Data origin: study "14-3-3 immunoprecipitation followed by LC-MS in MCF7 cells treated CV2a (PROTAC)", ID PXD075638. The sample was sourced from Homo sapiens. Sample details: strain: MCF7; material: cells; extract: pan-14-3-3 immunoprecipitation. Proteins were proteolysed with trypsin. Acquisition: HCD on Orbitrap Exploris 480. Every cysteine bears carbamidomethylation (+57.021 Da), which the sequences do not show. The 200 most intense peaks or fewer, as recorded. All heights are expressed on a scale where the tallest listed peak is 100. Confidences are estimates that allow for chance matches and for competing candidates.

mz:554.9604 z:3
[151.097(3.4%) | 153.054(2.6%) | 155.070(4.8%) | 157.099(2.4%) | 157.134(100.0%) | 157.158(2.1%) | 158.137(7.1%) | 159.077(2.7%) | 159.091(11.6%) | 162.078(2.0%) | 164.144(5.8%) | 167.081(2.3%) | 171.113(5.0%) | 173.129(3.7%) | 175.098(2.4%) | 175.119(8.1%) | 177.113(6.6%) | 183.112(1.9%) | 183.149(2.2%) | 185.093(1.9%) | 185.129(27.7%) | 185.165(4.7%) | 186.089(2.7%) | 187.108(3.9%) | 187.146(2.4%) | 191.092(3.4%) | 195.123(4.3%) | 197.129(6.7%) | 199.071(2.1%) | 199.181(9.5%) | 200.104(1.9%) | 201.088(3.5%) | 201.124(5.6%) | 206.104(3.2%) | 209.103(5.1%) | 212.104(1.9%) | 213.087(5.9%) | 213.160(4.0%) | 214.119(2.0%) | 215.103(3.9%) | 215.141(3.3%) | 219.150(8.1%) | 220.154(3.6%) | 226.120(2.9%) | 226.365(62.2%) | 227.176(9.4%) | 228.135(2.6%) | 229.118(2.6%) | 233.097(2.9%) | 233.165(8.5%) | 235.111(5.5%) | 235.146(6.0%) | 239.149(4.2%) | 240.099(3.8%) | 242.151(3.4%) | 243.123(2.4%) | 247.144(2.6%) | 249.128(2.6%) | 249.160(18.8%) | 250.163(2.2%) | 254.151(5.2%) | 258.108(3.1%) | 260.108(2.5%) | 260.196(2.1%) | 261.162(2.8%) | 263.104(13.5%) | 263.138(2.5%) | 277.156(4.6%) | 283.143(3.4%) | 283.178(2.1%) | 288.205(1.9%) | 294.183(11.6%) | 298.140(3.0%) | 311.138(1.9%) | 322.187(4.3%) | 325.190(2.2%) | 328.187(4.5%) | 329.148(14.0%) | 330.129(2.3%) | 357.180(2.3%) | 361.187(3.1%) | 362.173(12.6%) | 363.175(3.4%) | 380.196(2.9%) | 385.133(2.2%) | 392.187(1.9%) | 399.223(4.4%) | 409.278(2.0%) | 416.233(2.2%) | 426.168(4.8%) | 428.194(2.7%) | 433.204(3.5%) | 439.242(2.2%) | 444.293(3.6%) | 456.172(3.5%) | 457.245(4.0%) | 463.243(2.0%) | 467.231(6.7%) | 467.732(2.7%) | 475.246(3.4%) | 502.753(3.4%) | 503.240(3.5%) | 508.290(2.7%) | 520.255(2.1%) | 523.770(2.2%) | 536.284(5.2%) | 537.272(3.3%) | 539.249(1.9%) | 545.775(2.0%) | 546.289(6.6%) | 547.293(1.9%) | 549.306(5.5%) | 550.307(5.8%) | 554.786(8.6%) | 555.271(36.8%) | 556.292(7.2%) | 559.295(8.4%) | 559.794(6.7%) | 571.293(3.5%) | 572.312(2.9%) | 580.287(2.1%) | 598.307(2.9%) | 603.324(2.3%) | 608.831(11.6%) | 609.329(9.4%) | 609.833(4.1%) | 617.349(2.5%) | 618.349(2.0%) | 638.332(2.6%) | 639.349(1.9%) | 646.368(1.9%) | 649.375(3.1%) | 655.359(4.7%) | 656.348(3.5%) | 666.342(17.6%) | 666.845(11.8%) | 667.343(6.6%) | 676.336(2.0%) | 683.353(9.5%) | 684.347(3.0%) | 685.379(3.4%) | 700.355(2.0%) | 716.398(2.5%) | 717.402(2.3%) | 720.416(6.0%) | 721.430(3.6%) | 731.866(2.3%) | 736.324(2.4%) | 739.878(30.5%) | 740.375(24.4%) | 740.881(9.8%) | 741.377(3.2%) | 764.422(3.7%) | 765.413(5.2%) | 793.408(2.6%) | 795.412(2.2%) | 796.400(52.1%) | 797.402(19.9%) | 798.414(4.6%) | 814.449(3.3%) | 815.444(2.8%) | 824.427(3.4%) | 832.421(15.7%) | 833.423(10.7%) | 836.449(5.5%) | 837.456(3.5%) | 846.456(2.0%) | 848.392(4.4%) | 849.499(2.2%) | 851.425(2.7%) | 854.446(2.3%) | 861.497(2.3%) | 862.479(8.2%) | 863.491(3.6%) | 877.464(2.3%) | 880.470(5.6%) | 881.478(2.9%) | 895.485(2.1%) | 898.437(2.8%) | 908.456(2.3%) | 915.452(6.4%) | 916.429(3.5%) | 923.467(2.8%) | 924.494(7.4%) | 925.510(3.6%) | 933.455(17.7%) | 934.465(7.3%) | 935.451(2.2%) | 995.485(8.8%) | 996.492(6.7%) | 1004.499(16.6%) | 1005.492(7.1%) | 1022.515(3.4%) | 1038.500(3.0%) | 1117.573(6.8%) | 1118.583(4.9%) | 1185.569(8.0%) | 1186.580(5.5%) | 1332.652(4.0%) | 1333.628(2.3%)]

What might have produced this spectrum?
ALFDVLAHPQNYFK
Posterior probability: 99%
Close rivals: none in contention

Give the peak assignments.
a2 at 157.134 | y6 at 796.400 | y12(2+) at 739.878 | b2 at 185.129 | y12(2+) iso1 at 740.375 | y6 iso1 at 797.402 | y7 at 933.455 | y11(2+) at 666.342 | y8 at 1004.499 | internal FDV at 362.173 | y11(2+) iso1 at 666.845 | y10(2+) at 608.831 | y2 at 294.183 | y12(2+) iso2 at 740.881 | y10(2+) iso1 at 609.329 | y9(2+) at 559.295 | y7 iso1 at 934.465 | a2 iso1 at 158.137 | y9 at 1117.573 | y7(2+) at 467.231 | y9(2+) iso1 at 559.794 | y11(2+) iso2 at 667.343 | b5 at 546.289 | y9 iso1 at 1118.583 | y2-NH3 at 277.156 | internal DVL at 328.187 | internal DVLA at 399.223 | internal LAH at 322.187 | y10(2+) iso2 at 609.833 | y3 at 457.245 | y4 at 571.293 | y7-NH3 at 916.429 | internal FDV iso1 at 363.175 | y8(2+) at 502.753 | y12(2+) iso3 at 741.377 | y7(2+) iso1 at 467.732 | b12-H2O(2+) at 676.336 | b5 iso1 at 547.293

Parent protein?
Signal peptide, CUB and EGF-like domain-containing protein 1 (SCUBE1, Q8IWY4), residues 945 to 958 (not unique: other genes encoding it, 1).

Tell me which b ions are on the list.
b2 and b5.

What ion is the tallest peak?
You are looking at a2 at m/z 157.134, which corresponds to the first 2 residues (AL), charge 1+, minus CO.